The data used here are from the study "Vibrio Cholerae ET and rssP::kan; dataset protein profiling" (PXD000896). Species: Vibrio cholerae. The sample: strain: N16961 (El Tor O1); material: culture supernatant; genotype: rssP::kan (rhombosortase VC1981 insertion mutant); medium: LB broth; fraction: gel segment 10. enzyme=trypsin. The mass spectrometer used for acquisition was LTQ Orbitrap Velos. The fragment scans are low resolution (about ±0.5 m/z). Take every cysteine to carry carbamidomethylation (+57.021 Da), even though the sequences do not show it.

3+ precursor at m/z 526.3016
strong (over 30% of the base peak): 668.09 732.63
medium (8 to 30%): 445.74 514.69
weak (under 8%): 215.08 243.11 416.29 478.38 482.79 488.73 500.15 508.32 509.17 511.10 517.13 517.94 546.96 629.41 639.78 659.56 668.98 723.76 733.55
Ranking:
- IEGGQHLNVNVLKR [firm, 99%]
Backbone bonds with an ion: 4 of 13 | Organism: Vibrio cholerae
Peak labels: [(546.96, "y9++"), (639.78, "y11++"), (668.09, "y12++"), (445.74, "y12+++"), (732.63, "y13++"), (488.73, "y13+++"), (243.11, "b2"), (215.08, "a2")]